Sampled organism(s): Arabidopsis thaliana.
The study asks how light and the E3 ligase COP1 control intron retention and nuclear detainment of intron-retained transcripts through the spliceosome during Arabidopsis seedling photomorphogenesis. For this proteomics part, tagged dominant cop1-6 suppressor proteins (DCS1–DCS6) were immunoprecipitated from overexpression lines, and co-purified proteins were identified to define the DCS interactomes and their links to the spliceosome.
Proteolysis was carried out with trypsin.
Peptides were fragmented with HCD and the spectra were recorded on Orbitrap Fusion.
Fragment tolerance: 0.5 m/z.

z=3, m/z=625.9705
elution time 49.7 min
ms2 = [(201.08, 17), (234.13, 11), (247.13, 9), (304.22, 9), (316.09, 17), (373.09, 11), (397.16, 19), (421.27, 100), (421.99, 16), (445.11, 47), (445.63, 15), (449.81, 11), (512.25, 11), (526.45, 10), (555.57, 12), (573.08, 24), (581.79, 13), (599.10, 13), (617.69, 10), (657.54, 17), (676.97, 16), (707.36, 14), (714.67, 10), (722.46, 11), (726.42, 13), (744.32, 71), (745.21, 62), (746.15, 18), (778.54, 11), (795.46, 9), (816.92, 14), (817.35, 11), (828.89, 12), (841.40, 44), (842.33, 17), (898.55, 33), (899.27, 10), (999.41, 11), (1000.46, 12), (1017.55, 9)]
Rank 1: LSDVEGLYTGPPSDPNSK, probability 99%
Molecular formula: C81H126N20O31
Monoisotopic mass: 1874.8898 Da
Error: -0.1 ppm
Bond coverage: 9 of 17
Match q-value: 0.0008
Precursor neutral mass: 1874.890 Da
Peptide ends: one end was not made by the enzyme
Order not shown by the fragments: L1-S2, V4-L7, P12-D14, P15-N16, S17-K18
Labelled peaks: 421.27 = y8++; 744.32 = y7+; 445.11 = y4+; 841.40 = y8+; 898.55 = y9+; 397.16 = b4-H2O+; 201.08 = b2+; 316.09 = b3+; 842.33 = y8+ 13C; 707.36 = b14-H2O++; 581.79 = y11++; 449.81 = y9++; 234.13 = y2+; 722.46 = y14-H2O++; 999.41 = y10+